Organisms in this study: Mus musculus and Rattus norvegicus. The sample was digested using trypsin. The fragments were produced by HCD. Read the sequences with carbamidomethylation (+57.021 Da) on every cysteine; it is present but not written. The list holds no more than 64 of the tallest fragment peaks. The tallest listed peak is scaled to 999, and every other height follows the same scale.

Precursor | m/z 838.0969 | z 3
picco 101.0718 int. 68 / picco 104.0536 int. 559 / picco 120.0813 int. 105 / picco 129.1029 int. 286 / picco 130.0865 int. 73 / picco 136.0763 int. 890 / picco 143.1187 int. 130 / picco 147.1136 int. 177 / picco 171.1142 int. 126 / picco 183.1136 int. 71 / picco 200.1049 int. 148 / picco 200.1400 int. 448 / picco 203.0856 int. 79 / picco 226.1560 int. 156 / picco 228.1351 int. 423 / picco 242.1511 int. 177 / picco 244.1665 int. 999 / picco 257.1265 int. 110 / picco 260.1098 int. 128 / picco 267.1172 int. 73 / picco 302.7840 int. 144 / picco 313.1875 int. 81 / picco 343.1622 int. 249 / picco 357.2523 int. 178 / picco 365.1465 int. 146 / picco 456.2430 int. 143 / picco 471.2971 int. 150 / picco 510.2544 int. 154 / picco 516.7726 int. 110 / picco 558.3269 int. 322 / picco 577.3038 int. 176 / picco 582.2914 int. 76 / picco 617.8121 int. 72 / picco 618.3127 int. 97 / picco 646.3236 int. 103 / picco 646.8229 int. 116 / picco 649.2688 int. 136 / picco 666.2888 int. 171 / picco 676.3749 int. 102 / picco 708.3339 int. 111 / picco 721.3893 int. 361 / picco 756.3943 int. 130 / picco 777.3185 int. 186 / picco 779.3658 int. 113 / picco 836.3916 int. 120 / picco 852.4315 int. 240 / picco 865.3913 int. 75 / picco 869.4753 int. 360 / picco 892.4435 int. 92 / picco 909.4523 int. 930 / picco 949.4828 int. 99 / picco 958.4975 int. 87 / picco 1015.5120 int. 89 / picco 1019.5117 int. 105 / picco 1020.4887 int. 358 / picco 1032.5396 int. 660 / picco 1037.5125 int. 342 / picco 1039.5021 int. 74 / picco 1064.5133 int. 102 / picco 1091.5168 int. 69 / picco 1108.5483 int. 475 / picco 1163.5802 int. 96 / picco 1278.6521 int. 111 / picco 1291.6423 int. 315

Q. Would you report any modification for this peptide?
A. None.

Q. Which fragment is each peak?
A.
- y1, 147.1136
- y2, 244.1665
- y3, 357.2523
- y4, 471.2971
- y5, 558.3269
- y6, 721.3893
- y7, 852.4315
- y8, 909.4523
- y9, 1037.5125
- y10, 1108.5483
- y12, 1278.6521
- b2, 228.1351
- b3, 343.1622
- b4, 456.2430
- b7, 756.3943
- b8, 869.4753
- b9, 1032.5396
- b9++, 516.7726
- b10, 1163.5802
- b10++, 582.2914
- b11++, 617.8121
- b12, 1291.6423
- b12++, 646.3236
- y1-H2O, 129.1029
- y1-NH3, 130.0865
- y2-H2O, 226.1560
- y9-NH3, 1020.4887
- y9-H2O++, 510.2544
- y10-NH3, 1091.5168
- b9-NH3, 1015.5120
- a2, 200.1400
- internal-GL-CO, 143.1187
- internal-GL, 171.1142
- internal-AQ, 200.1049
- internal-MA, 203.0856
- internal-AGL, 242.1511
- internal-AQG, 257.1265
- internal-LAQ, 313.1875
- internal-YSN, 365.1465
- immonium Q, 101.0718
- immonium M, 104.0536
- immonium Y, 136.0763
- b11++ isotope, 618.3127
- b12++ isotope, 646.8229

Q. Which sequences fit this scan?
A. NLDLKGDLYMAGLAQGMYSNLPK (prob. 99%)

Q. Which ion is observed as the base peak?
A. At m/z 244.1665 the ion is y2, which denotes the last 2 residues (PK), charge 1+.